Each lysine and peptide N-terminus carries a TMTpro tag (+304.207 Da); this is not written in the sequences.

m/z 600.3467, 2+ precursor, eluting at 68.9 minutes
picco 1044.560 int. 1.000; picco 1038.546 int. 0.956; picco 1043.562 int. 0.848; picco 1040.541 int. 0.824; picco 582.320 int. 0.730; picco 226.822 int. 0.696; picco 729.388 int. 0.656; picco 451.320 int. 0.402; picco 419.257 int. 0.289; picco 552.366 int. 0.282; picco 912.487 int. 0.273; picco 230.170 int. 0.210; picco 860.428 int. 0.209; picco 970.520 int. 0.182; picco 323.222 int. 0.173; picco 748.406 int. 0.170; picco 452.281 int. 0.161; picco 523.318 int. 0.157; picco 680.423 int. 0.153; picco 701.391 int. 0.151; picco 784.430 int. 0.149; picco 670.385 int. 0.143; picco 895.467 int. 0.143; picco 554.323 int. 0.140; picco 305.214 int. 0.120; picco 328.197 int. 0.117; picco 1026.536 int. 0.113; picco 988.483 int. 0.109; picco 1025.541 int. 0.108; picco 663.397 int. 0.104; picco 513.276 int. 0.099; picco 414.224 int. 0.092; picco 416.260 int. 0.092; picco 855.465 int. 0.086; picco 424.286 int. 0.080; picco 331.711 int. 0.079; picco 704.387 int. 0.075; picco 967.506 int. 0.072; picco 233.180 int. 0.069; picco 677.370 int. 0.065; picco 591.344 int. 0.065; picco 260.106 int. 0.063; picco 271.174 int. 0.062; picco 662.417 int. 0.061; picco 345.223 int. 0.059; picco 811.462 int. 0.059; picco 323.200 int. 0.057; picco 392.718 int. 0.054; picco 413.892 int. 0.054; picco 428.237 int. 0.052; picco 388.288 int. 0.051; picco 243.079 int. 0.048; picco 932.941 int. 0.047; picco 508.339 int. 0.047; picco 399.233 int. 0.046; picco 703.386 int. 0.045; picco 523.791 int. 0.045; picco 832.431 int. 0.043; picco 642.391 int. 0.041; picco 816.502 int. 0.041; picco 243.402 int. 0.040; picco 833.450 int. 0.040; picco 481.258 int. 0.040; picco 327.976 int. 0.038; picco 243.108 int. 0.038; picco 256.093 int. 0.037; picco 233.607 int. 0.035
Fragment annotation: 345.223 [y3], 416.260 [y4], 677.370 [y6], 748.406 [y7], 452.281 [b1], 523.318 [b2], 670.385 [b3], 784.430 [b4], 855.465 [b5], 912.487 [b6], 271.174 [y2-NH3], 328.197 [y3-NH3], 399.233 [y4-NH3], 513.276 [y5-NH3], 895.467 [b6-NH3], 424.286 [a1], 642.391 [a3], 591.344 [prec-H2O++], 305.214 [whole tag]
Likeliest peptide: FAFNAGIR
Match probability: 0.99
Monoisotopic mass: 1198.6783 Da
Explained intensity: 18%
Cleavages seen: 6 of 7
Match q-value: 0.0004
Organism: Bdellovibrio bacteriovorus
Precursor neutral mass: 1198.679 Da
Stretches of unproven order: I7-R8
Probably mixed in: NYFMQMQTK (3+), giving 451.320 [y1], 552.366 [y2], 582.320 [b2], 680.423 [y3], 729.388 [b3], 811.462 [y4], 860.428 [b4], 988.483 [b5]

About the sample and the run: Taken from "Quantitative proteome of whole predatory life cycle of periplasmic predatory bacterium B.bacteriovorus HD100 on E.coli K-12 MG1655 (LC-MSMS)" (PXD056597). The sample was taken from Bdellovibrio bacteriovorus HD100. Experimental condition: strain: HD100 and K-12 MG1655; material: cell pellet; genotype: wild type; medium: Ca/HEPES buffer. Enzymatic digestion was performed using trypsin. Which instrument? Orbitrap Fusion Lumos.